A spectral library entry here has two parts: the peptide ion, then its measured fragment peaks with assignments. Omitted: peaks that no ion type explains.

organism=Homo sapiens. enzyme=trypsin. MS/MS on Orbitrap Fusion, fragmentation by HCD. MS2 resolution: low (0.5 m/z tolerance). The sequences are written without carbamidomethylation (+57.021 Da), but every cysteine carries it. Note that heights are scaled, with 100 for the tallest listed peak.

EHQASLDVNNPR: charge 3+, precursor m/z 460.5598
- 110.27|5.5 = Imm-H
- 175.20|14.5 = y1
- 249.18|14.6 = b2-H2O
- 254.33|8.1 = y2-H2O
- 255.21|22.5 = y2-NH3
- 267.23|34.3 = b2
- 272.26|35.3 = y2
- 368.29|7.4 = y3-H2O
- 369.31|10.1 = y3-NH3
- 377.21|21.4 = b3-H2O
- 386.32|26.5 = y3
- 387.28|6.6 = y3 M+1
- 395.29|27.5 = b3
- 396.33|7.4 = b3 M+1
- 405.29|8.4 = y7-H2O(2+)
- 448.26|10.7 = b4-H2O
- 466.28|20.7 = b4
- 467.21|5.9 = b4 M+1
- 483.34|15.4 = y4-NH3
- 500.37|100.0 = y4
- 501.33|25.7 = y4 M+1
- 535.31|35.9 = b5-H2O
- 553.34|25.7 = b5
- 554.27|7.8 = b5 M+1
- 582.36|6.2 = y5-NH3
- 599.37|37.5 = y5
- 600.32|16.0 = y5 M+1
- 648.37|7.9 = b6-H2O
- 666.43|6.6 = b6
- 697.38|10.0 = y6-NH3
- 714.41|44.5 = y6
- 715.39|20.3 = y6 M+1
- 763.39|12.7 = b7-H2O
- 781.38|31.0 = b7
- 782.40|13.7 = b7 M+1
Confidence in the match: confident